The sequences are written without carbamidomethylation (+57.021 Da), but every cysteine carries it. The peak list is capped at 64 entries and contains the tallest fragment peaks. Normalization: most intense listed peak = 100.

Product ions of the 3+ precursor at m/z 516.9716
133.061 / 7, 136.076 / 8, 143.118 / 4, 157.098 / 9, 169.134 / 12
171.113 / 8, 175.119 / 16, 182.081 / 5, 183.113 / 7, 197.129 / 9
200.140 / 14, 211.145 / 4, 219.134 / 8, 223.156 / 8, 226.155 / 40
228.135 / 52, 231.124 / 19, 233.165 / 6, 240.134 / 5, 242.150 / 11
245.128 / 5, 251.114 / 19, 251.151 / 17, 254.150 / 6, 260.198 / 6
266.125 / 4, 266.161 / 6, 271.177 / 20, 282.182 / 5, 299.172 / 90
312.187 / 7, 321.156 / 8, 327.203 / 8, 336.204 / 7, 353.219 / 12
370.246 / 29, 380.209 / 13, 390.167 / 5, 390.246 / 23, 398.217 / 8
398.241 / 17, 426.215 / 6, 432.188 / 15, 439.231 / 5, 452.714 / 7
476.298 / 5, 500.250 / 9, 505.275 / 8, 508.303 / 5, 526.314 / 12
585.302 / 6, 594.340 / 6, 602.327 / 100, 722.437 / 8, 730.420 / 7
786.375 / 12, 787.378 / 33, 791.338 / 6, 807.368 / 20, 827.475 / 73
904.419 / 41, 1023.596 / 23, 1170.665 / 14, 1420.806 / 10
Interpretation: KHLFPVPKPDSKR, probability 99%
PTMs: none
Theoretical neutral mass: 1547.8936 Da
Mass error: -0.4 ppm
Bond coverage: 11 of 12
Protein's organism: Caenorhabditis elegans
Identified fragments: 175.119 (y1 +R); 390.246 (y3 +SK); 505.275 (y4 +D); 602.327 (y5 +P); 730.420 (y6 +K); 827.475 (y7 +P); 1023.596 (y9 +PV); 1170.665 (y10 +F); 1420.806 (y12 +HL); 266.161 (b2 +KH); 526.314 (b4 +LF); 312.187 (b5++ +P); 722.437 (b6 +V); 585.302 (y5-NH3); 508.303 (b4-H2O); 398.217 (HLF internal)

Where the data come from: The analysed material came from Caenorhabditis elegans. Sample details: strain: syp-4::ha(ie29); gfp::cosa-1(meIs8); genotype: HA-tagged SYP-4, GFP-tagged COSA-1; material: meiotic nuclei from germline; time: young adult (48 hours after L1); medium: peptone-enriched nematode growth medium with E. coli OP50; treatment: bait: anti-HA antibody (SYP-4::HA); extract: anti-HA immunoprecipitation, in-gel digestion. Digestion was done with chymotrypsin.